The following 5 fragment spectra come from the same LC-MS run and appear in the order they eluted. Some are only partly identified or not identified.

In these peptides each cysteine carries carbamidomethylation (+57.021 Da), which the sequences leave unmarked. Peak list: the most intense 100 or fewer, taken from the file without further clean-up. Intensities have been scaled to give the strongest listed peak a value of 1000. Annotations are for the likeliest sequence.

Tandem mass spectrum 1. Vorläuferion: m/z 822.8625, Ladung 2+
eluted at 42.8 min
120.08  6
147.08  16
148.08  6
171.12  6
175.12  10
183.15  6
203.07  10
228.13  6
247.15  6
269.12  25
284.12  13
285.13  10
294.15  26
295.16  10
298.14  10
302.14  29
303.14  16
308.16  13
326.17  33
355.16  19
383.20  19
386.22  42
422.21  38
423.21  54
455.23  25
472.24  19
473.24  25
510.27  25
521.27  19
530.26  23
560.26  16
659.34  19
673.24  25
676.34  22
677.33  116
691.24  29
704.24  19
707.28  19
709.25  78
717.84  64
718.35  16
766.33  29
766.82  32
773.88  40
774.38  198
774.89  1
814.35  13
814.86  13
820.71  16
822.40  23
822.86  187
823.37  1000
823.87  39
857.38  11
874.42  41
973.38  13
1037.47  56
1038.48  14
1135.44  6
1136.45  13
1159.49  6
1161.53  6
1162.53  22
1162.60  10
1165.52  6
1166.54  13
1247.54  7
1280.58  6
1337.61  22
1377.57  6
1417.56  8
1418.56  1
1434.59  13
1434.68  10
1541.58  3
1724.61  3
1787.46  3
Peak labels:
y1: 175.12
y3: 386.22
y11: 1377.57
y12: 1434.59
y13(2+): 766.33
b5: 510.27
y4-98: 455.23
y8-98: 874.42
y9-98: 1037.47
y12-17: 1417.56
b11-98: 1161.53
p-98(2+): 773.88
p-17(2+): 814.35
p(2+): 822.86
imm F: 120.08
y9-98+i: 1038.48
y12-17+i: 1418.56
First choice: IPGNQYFNSAS[Phospho]PNR, 60%; IPGNQYFNS[Phospho]ASPNR, 40%

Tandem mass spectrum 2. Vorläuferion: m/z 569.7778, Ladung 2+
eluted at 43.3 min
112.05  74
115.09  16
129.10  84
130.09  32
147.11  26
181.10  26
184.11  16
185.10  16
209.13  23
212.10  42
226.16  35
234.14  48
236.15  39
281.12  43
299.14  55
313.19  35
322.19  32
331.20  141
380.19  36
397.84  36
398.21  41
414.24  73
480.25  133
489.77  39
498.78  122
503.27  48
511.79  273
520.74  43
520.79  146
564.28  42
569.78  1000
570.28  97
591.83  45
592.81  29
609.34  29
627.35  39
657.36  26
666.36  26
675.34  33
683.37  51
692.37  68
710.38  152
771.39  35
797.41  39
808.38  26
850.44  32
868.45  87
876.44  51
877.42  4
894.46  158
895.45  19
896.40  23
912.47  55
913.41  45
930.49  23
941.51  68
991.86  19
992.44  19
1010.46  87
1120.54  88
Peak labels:
y1: 147.11
y2: 234.14
y3: 331.20
y8: 913.41
y9: 1010.46
b2: 226.16
b6: 627.35
b7: 808.38
b9: 992.44
y1-18: 129.10
y1-17: 130.09
y3-18: 313.19
y4-98: 414.24
b2-17: 209.13
b3-18: 322.19
b6-18: 609.34
b7-98: 710.38
b9-98: 894.46
p-98(2+): 520.79
p(2+): 569.78
internal-PNS-18: 281.12
internal-PNS: 299.14
p(2+)+i: 570.28
First choice: KPNSVTT[Phospho]PSK, 98%

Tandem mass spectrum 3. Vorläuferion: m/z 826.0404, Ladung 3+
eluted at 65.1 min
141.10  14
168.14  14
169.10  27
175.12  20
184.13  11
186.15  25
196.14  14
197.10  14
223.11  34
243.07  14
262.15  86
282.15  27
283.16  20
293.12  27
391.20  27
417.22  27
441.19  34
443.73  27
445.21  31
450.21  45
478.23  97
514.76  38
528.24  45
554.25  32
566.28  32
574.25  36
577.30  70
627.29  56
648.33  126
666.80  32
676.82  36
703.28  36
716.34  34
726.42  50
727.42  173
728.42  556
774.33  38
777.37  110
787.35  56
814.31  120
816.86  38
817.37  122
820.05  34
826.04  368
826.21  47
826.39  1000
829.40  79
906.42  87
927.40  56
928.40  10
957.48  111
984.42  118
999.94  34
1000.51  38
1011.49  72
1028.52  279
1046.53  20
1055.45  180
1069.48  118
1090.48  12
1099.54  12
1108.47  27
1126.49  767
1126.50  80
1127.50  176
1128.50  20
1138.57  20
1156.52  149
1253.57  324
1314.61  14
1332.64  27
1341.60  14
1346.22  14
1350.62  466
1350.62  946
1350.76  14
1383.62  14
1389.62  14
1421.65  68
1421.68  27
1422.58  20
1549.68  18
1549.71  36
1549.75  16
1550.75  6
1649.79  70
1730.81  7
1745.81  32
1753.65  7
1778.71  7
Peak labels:
y1: 175.12
y2: 262.15
y3: 391.20
y4: 478.23
y5: 577.30
y6: 648.33
y7: 777.37
y8: 906.42
y9: 1069.48
y10: 1156.52
y11: 1253.57
y11(2+): 627.29
y12: 1350.62
y13: 1421.65
y15: 1549.71
b6: 814.31
b7: 927.40
b8: 984.42
b9: 1055.45
b9(2+): 528.24
b10: 1126.49
b18(2+): 999.94
y12-18(2+): 666.80
b6-98: 716.34
b8-98(2+): 443.73
b9-98: 957.48
b10-98: 1028.52
b10-18: 1108.47
b10-98(2+): 514.76
b13-18: 1389.62
b16-98: 1730.81
p-18(3+): 820.05
p(3+): 826.04
internal-PPSY: 445.21
internal-PPSYE: 574.25
b7+i: 928.40
b10+i: 1127.50
b10+2i: 1128.50
First choice: KFS[Phospho]EQNIGAAPPSYEEAVSESR, 99%

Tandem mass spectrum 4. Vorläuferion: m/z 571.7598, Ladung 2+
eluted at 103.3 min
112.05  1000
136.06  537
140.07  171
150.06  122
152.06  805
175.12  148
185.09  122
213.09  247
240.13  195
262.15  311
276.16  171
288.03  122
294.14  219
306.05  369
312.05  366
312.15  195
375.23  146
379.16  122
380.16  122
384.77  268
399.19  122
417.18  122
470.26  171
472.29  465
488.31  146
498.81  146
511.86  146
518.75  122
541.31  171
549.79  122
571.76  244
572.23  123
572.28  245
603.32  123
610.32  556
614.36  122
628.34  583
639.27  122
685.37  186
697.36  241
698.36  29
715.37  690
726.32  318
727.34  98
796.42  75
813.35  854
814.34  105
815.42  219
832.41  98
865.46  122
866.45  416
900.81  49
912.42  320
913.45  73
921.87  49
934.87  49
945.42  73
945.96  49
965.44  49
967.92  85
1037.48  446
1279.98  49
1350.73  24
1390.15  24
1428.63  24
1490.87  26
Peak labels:
y1: 175.12
y2: 262.15
y3: 375.23
y4: 472.29
y6: 726.32
y7: 813.35
y8: 912.42
y5-98: 541.31
y6-98: 628.34
y7-98: 715.37
b2-18: 213.09
b3-18: 312.15
b4-18: 399.19
First choice: ETVSSS[Phospho]PLSR, 95%

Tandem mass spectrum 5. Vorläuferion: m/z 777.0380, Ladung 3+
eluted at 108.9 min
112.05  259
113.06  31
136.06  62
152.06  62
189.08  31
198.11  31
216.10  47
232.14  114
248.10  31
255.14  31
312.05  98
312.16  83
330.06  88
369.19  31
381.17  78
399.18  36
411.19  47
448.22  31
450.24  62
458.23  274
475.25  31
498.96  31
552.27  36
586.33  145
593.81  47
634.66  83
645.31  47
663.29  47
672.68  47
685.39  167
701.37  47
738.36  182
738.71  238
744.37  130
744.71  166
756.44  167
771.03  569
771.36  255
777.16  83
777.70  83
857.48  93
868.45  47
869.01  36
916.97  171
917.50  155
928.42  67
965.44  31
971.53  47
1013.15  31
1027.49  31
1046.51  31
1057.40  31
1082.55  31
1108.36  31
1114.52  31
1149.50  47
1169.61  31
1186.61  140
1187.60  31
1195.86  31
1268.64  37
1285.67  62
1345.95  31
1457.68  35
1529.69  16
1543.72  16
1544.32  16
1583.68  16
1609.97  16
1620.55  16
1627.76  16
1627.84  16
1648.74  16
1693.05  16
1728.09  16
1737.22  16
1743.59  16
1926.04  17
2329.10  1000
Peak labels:
y2: 232.14
y4: 458.23
y5: 586.33
y6: 685.39
y7: 756.44
y8: 857.48
y9: 971.53
y11: 1186.61
y11(2+): 593.81
y12: 1285.67
y16(2+): 868.45
y17(2+): 916.97
y10-17: 1082.55
y11-17: 1169.61
y12-17: 1268.64
b3-18: 312.16
b4-98: 399.18
p-98(3+): 744.37
p-18(3+): 771.03
p-17(3+): 771.36
p: 2329.10
First choice: ESLS[Phospho]PGQQHVSQNTAVKPEGR, 75%; ES[Phospho]LSPGQQHVSQNTAVKPEGR, 25%

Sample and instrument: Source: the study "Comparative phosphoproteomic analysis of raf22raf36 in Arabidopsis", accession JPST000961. Species: Arabidopsis thaliana. The study examines how the Raf-like kinases Raf36 and Raf22, which act downstream of SnRK2 kinases, shape abscisic acid (ABA) signalling in Arabidopsis. Phosphoproteomes of wild-type and raf22raf36-1 double mutant plants were compared to find proteins phosphorylated downstream of these kinases. Digestion of the proteins employed trypsin. Note that the instrument was TripleTOF 5600.